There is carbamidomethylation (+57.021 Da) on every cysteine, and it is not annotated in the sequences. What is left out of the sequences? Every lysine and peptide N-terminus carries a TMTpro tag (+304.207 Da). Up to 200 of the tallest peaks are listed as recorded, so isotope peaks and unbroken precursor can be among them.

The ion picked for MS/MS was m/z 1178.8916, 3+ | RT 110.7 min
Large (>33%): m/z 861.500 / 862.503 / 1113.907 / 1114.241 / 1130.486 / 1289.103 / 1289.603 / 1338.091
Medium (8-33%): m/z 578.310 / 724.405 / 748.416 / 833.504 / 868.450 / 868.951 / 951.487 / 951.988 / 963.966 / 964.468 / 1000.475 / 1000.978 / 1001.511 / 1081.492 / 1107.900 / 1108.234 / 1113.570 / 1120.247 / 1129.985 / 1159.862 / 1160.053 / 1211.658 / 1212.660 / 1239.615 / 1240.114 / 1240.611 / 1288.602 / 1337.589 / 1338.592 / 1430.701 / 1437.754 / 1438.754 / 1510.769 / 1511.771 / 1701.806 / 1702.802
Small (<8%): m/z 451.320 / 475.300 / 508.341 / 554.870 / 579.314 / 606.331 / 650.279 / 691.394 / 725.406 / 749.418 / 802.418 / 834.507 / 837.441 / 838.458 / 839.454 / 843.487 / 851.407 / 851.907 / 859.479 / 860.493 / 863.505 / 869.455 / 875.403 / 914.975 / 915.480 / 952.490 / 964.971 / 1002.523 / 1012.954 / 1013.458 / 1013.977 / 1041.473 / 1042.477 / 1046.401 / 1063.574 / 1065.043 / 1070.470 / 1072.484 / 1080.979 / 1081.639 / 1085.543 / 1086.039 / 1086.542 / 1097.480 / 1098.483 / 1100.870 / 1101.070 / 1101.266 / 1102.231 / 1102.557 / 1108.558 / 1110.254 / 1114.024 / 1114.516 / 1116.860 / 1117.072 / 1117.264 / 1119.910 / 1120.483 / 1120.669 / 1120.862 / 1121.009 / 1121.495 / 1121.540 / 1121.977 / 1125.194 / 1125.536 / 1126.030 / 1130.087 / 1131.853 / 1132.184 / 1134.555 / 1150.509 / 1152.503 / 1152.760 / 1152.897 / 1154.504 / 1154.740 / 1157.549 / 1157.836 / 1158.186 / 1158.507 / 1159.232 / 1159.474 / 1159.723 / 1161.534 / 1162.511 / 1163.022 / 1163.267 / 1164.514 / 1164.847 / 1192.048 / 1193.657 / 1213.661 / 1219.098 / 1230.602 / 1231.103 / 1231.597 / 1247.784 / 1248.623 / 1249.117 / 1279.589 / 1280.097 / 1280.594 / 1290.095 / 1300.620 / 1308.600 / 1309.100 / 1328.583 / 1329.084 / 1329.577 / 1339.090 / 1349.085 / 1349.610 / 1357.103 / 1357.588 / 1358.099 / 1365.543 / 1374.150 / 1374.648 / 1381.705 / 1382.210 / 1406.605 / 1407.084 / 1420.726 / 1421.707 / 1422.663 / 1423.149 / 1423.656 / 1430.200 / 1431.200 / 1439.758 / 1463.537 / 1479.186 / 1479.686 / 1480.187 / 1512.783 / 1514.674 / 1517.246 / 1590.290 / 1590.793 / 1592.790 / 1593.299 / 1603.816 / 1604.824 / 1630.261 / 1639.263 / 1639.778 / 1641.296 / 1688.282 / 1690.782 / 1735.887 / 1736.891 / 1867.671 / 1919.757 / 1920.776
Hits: {"TGDLGIPPNPEDRS[+79.9663]PS[+79.9663]PEPIYNSEGK": 0.99}
Mods: phosphorylation on S14 and phosphorylation on S16
Elemental formula: C135[13C]14H236N34[15N]4O56P2
Precursor error: -2.4 ppm
Matched intensity: 50%
Backbone bonds with an ion: 12 of 25
Source protein: Splicing factor 1 (Sf1, Q64213)
Position in protein: 67-92
Species: Mus musculus
Measured neutral mass: 3533.653 Da
Stretches of unproven order: T1-D3, P7-E11, R13-S14, P15-S16, P17-E18, P19-Y21, N22-E24
Peak annotations: 861.50 -> b6; 1338.09 -> y20++ 13C; 1289.10 -> y20-H3PO4++ 13C; 862.50 -> b6 13C; 1289.60 -> y20-H3PO4++ 13C2; 1338.59 -> y20++ 13C2; 1337.59 -> y20++; 1437.75 -> y10; 1288.60 -> y20-H3PO4++; 578.31 -> b3; 748.42 -> b5; 1438.75 -> y10 13C; 1211.66 -> y8; 868.95 -> b14-H3PO4++ 13C; 1212.66 -> y8 13C; 868.45 -> b14-H3PO4++; 833.50 -> a6; 1510.77 -> b12; 1000.98 -> b16-H3PO4++ 13C; 964.47 -> y14-H3PO4++ 13C; 1000.48 -> b16-H3PO4++; 1511.77 -> b12 13C; 1430.70 -> y23-H3PO4++ 13C; 1702.80 -> y12 13C; 963.97 -> y14-H3PO4++; 1701.81 -> y12; 1013.46 -> y14++ 13C; 1439.76 -> y10 13C2; 1479.69 -> y23++ 13C; 1012.95 -> y14++; 508.34 -> y2; 451.32 -> y1; 1163.02 -> b18++ 13C; 1431.20 -> y23-H3PO4++ 13C2; 1736.89 -> b14-H3PO4 13C; 691.39 -> b4; 749.42 -> b5 13C; 1735.89 -> b14-H3PO4; 851.91 -> y12++ 13C; 1603.82 -> y12-H3PO4; 1604.82 -> y12-H3PO4 13C; 1480.19 -> y23++ 13C2; 1329.08 -> y20-NH3++; 851.41 -> y12++; 838.46 -> y5; 863.51 -> b6 13C2; 1329.58 -> y20-NH3++ 13C; 869.46 -> b14-H3PO4++ 13C2; 964.97 -> y14-H3PO4++ 13C2; 843.49 -> b6-H2O; 650.28 -> PPNPED internal; 579.31 -> b3 13C; 1420.73 -> y10-NH3; 834.51 -> a6 13C; 1213.66 -> y8 13C2; 1430.20 -> y23-H3PO4++; 839.45 -> y5 13C; 1479.19 -> y23++; 1193.66 -> y8-H2O; 1162.51 -> b18++; 802.42 -> y12-H3PO4++; 1339.09 -> y20++ 13C3; 1328.58 -> y20-H2O++; 606.33 -> y8++; 1070.47 -> y15++; 1512.78 -> b12 13C2; 1290.10 -> y20-H3PO4++ 13C3

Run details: This sample is of Mus musculus origin. Conditions of this sample: material: bone marrow-derived macrophages. Digest: trypsin. MS2 spectra: CID, acquired on Orbitrap Eclipse.